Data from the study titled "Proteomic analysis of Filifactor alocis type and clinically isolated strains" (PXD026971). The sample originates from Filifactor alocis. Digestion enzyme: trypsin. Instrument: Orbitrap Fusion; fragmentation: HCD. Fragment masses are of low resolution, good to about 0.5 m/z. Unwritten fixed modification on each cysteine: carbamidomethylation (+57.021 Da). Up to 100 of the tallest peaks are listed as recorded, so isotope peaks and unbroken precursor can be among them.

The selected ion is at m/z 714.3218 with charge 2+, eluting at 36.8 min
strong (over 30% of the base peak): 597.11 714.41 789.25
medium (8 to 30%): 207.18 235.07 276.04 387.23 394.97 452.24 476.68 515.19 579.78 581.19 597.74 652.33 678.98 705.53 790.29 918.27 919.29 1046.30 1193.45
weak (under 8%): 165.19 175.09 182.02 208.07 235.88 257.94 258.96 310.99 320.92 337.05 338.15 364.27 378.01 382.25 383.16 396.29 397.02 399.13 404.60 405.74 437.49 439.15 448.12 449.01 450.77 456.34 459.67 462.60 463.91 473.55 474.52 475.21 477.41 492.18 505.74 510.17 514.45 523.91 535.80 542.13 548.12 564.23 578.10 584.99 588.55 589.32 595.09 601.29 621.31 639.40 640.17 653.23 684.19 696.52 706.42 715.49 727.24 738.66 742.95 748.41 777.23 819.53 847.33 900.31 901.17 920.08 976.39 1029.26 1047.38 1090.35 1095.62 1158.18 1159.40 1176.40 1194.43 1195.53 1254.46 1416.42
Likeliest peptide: AYFQEHAENYR
Reliability: 0.99
Mods: none
Chemical formula: C64H86N18O20
Calculated mass: 1426.6266 Da
Mass error: +1.7 ppm
Matched intensity: 51%
Bonds covered: 10 of 10
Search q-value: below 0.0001
From protein: Rubredoxin (HMPREF0389_01209, D6GSX2)
Protein positions: 175-185
Neutral mass: 1426.629 Da
Order taken from the database: none
Identified fragments:
y1: 175.09
a2: 207.18
b2: 235.07
y2: 338.15
b3-H2O: 364.27
b3: 382.25
y6^2+: 394.97
y7-H2O^2+: 450.77
y3: 452.24
y7^2+: 459.67
b4-H2O: 492.18
b4: 510.17
y8^2+: 523.91
y4-NH3: 564.23
y4: 581.19
y9^2+: 597.11
b5-H2O: 621.31
b5: 639.40
y5: 652.33
y5 iso1: 653.23
y10^2+: 678.98
precursor-H2O^2+: 705.53
y6: 789.25
y6 iso1: 790.29
b7: 847.33
y7-H2O: 900.31
y7: 918.27
y7 iso1: 919.29
b8: 976.39
y8: 1046.30
y8 iso1: 1047.38
b9: 1090.35
y9-NH3: 1176.40
y9: 1193.45
y9 iso1: 1194.43